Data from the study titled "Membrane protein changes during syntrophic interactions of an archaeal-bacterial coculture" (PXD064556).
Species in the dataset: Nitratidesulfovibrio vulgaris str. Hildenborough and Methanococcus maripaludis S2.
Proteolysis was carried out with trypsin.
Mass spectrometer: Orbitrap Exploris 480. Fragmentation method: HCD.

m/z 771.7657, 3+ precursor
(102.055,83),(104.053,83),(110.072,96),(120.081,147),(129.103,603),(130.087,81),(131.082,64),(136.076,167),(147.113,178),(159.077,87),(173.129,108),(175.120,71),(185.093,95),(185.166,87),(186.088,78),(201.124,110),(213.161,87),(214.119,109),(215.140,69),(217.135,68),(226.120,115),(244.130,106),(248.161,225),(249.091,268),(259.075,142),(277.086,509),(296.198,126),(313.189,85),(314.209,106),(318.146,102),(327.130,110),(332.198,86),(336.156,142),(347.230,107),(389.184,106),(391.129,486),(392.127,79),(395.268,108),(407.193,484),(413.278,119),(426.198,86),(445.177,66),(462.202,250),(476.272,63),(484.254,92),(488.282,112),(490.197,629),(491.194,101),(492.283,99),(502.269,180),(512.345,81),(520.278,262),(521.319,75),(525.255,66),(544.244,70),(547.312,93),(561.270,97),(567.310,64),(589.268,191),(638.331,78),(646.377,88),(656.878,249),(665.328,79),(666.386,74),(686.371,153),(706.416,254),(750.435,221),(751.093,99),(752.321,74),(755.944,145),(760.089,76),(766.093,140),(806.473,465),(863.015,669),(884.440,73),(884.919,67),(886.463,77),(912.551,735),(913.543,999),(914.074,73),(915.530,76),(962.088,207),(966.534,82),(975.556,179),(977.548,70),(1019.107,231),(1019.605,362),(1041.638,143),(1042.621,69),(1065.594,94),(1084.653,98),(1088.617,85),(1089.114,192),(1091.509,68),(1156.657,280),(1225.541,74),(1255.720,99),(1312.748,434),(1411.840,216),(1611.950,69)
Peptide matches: {"M(ox)ENVVITVVGVDKPGIVAEVTK": "secure"}
Mods: oxidation on M1
Chemical formula: C102H177N25O33S
Calculated monoisotopic mass: 2312.2661 Da
Matched intensity: 68%
Bond coverage: 18 of 21
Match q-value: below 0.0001
Measured neutral mass: 2312.275 Da
Stretches of unproven order: M1-E2, P14-I16
Fragment assignments: 102.055 E immonium | 104.053 M immonium | 129.103 y1-H2O+ | 130.087 y1-NH3+ | 147.113 y1+ | 173.129 internal TV-CO | 185.166 internal VI-CO | 201.124 internal TV | 213.161 internal VI | 214.119 internal NV | 215.140 internal IT | 244.130 internal DK | 248.161 y2+ | 249.091 a2+ | 259.075 b2-H2O+ | 277.086 b2+ | 296.198 internal VIT-H2O | 313.189 internal NVV | 314.209 internal VIT | 327.130 b3-CH4SO+ | 347.230 y3+ | 391.129 b3+ | 413.278 internal VVIT | 426.198 b4-CH4SO+ | 462.202 a4+ | 476.272 y4+ | 490.197 b4+ | 521.319 y10++ | 547.312 y5+ | 561.270 a5+ | 589.268 b5+ | 646.377 y6+ | 656.878 y13++ | 706.416 y14++ | 750.435 p-CH4SO+++ | 755.944 y15++ | 766.093 p-NH3+++ | 806.473 y16++ | 863.015 y17++ | 912.551 y18++ | 913.543 y9+ | 962.088 y19++ | 1019.107 y20++ | 1019.605 y20++ iso1 | 1041.638 y10+ | 1156.657 y11+ | 1255.720 y12+ | 1312.748 y13+ | 1411.840 y14+ | 1611.950 y16+